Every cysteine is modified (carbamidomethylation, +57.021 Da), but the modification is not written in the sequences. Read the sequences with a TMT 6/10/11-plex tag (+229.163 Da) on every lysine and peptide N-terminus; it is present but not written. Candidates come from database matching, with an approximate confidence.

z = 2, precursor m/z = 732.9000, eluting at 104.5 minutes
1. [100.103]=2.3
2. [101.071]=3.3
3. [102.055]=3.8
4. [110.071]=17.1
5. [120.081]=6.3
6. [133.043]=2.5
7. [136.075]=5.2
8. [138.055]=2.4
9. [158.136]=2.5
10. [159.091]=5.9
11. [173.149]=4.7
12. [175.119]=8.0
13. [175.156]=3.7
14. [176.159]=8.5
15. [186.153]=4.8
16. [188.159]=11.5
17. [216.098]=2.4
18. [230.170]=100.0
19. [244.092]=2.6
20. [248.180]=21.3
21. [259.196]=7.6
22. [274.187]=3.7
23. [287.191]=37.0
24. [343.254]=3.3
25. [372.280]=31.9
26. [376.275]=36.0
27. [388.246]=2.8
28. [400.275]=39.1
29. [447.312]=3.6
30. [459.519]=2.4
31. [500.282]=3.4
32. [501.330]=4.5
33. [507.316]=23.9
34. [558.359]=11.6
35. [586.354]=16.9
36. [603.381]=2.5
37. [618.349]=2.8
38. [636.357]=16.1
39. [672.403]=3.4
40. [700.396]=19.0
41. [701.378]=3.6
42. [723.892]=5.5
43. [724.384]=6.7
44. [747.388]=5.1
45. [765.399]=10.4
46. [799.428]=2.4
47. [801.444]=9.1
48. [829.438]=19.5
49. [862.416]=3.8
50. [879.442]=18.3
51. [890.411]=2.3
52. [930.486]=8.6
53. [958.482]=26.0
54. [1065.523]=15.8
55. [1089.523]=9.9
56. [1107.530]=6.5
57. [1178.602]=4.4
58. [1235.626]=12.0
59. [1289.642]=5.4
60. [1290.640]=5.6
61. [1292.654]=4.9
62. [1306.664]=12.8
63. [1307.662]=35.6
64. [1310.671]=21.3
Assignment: GLWNEEMK 99%
Monoisotopic mass: 1463.7848 Da; Matched intensity: 67%; Backbone bonds with an ion: 7 of 7; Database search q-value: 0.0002; Neutral mass: 1463.785 Da
Labelled peaks: 102.055 [immonium E], 159.091 [immonium W], 216.098 [internal-NE-CO], 230.170 [cleaved tag], 244.092 [internal-NE], 259.196 [a1+], 287.191 [b1+], 372.280 [a2+], 376.275 [y1+], 400.275 [b2+], 507.316 [y2+], 558.359 [a3+], 586.354 [b3+], 618.349 [y3-H2O+], 636.357 [y3+], 672.403 [a4+], 700.396 [b4+], 723.892 [p-H2O++], 724.384 [p-NH3++], 747.388 [y4-H2O+], 765.399 [y4+], 801.444 [a5+], 829.438 [b5+], 862.416 [y5-NH3+], 879.442 [y5+], 930.486 [a6+], 958.482 [b6+], 1065.523 [y6+], 1089.523 [b7+], 1178.602 [y7+]

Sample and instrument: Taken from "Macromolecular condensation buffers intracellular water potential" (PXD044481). Taxonomy: Mus musculus. Sample details: material: primary lung fibroblasts; tmt channels: control, hypoosmotic, hyperosmotic, low temperature, high temperature (duplicates) mixed in one run. Digestion protease: trypsin. The measurements used Q Exactive as the mass spectrometer and HCD for fragmentation.